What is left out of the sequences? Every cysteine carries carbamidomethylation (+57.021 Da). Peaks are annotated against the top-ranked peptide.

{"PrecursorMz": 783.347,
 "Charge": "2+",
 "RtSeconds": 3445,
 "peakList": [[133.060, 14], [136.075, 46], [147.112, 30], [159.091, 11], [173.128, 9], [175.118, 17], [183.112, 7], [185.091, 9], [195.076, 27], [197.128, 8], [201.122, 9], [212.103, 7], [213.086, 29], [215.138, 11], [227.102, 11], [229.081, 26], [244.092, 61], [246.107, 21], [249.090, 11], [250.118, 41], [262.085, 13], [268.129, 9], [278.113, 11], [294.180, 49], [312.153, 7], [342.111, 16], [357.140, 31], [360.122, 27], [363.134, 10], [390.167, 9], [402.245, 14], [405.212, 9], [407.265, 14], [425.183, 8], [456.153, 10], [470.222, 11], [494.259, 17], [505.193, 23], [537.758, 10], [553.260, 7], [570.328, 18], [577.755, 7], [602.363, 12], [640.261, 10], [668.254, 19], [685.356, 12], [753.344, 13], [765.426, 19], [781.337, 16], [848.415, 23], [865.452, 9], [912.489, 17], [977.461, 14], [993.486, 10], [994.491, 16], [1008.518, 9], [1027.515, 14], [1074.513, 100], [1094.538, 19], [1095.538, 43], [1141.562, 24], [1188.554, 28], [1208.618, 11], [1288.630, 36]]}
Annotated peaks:
imm(Y): 136.075
y1: 147.112
b2-H2O: 213.086
y2: 294.180
b3-H2O: 360.122
internal TM(ox)N: 363.134
internal PEY: 390.167
y3: 407.265
internal PEYD: 505.193
y8++: 537.758
y4: 570.328
internal PEYDY: 668.254
y5: 685.356
internal PEYDYL: 781.337
y6: 848.415
y7: 977.461
y8: 1074.513
y9: 1188.554
Putative IDs: {"(ac)-STM(ox)NPEYDYLFK": "confident"}
Elemental formula: C71H100N14O24S; Theoretical neutral mass: 1564.6756 Da; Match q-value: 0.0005; Residues whose order the peaks leave open: S1-M3

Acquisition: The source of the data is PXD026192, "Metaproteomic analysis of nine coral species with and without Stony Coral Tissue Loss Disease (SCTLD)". Sample details: organism: Meandrina meandrites; material: coral nubbin (tissue with skeleton). Proteolysis: trypsin. Mass spectrometer used: Orbitrap Fusion Lumos.